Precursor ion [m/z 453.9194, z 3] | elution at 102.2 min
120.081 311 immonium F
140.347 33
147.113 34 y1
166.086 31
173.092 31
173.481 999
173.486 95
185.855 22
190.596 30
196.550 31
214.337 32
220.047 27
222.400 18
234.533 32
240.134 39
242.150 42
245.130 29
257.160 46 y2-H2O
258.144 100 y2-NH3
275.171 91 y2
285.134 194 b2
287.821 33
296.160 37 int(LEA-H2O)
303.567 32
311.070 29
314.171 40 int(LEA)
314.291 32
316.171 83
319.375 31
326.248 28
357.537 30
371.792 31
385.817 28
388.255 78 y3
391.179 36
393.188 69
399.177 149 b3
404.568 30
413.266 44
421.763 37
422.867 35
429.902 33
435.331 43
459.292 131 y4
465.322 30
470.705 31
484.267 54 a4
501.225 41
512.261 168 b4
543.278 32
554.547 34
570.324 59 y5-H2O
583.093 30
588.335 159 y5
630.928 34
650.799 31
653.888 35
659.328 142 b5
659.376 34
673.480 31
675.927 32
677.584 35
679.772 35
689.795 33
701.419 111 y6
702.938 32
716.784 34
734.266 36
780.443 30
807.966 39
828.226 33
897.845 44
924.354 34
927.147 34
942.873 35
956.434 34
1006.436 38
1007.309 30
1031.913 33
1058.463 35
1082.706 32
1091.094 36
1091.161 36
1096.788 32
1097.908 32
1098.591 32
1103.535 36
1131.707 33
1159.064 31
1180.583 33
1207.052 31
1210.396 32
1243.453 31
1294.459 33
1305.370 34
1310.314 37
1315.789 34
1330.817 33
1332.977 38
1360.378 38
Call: FHNLFLEALQK (prob. 0.99)
PTMs: none | Precursor error: +1.2 ppm | Share of listed intensity explained: 33% | Neutral mass: 1358.736 Da | Residues the ladder does not order: F1-H2

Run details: Organism of origin: Chlamydomonas reinhardtii. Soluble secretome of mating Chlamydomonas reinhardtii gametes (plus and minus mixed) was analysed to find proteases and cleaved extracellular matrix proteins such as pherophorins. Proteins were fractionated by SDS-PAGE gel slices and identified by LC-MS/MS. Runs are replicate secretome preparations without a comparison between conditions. Experimental condition: material: soluble secretome of mating gametes; extract: SDS-PAGE gel slice, tryptic digest. Cleavage enzyme: trypsin. Instrument and fragmentation method: Orbitrap Fusion, HCD.